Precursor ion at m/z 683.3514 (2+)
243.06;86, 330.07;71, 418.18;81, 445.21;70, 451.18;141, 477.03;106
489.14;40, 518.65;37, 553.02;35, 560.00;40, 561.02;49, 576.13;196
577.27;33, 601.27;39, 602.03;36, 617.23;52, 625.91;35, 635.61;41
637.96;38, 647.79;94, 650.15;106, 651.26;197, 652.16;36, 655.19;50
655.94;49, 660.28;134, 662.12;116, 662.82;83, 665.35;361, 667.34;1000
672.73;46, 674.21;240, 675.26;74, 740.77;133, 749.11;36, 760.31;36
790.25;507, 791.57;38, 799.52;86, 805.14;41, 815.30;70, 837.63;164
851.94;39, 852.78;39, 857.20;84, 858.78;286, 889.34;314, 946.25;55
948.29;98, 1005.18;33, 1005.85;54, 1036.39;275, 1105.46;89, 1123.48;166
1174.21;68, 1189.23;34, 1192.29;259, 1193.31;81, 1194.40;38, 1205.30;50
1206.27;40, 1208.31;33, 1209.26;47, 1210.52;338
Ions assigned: 790.25: b5, 1210.52: b9, 889.34: b6, 1036.39: b7, 674.21: p-H2O^2, 576.13: y5, 1123.48: b8, 477.03: y4, 948.29: y9, 1105.46: b8-H2O, 243.06: y2, 418.18: b1, 330.07: y3, 489.14: b2, 577.27: y5 iso1
Proposed peptides:
#1 [+304.2071]-IAADDVFSSH (99%)
Mods: a TMTpro tag on the N-terminus
Precursor mass error: -1.1 ppm
Matched intensity: 35%
Bond coverage: 7 of 9
Observed mass: 1364.688 Da

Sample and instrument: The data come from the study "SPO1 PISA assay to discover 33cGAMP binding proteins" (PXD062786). Sample species: Bacillus phage SPO1. Cleavage enzyme: trypsin. These are CID spectra acquired on Orbitrap Eclipse. MS2 resolution: low (0.5 m/z tolerance).